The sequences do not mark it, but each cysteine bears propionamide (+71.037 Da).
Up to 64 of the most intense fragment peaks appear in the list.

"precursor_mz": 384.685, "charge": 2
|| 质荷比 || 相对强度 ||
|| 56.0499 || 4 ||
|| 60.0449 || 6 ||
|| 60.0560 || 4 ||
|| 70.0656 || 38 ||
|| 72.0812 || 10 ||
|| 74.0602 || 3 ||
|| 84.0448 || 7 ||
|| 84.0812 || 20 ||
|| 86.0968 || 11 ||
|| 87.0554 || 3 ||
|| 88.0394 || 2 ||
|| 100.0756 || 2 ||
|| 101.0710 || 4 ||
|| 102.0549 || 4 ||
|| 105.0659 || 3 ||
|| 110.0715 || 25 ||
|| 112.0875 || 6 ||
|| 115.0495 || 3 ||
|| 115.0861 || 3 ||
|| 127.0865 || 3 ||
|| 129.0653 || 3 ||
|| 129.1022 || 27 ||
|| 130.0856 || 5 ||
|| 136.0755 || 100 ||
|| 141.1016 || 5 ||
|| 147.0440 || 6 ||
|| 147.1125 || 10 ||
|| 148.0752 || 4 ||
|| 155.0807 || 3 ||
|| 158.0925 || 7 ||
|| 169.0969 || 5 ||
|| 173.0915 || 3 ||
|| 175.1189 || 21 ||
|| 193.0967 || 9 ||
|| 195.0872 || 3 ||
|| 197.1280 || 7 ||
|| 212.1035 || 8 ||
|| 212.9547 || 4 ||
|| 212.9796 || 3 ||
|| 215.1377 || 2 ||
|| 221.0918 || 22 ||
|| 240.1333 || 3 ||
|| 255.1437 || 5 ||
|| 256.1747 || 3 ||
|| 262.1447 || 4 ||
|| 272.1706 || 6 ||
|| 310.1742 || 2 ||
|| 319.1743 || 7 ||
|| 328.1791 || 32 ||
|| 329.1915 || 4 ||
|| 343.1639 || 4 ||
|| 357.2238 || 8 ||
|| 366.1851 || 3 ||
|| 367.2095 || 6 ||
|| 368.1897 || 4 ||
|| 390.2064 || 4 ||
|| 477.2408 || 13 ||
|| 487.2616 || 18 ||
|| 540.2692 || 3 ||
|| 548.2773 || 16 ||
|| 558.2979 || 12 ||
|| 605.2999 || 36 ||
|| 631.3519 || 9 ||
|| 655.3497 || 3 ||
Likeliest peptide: YGASQSR (secure, 98%)
Modified residues: none | Theoretical neutral mass: 767.3562 Da | Neutral mass: 767.355 Da
Ion assignments:
60.0449 → immonium S
84.0448 → immonium Q-NH3
101.0710 → immonium Q
112.0875 → immonium R-NH3
136.0755 → immonium Y
158.0925 → y1-NH3
175.1189 → y1
193.0967 → a2
221.0918 → b2
390.2064 → y3
477.2408 → y4
548.2773 → y5
605.2999 → y6

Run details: Sampled organism(s): Bos taurus. Digestion was done with trypsin. Measurements were performed with Q Exactive HF as the instrument.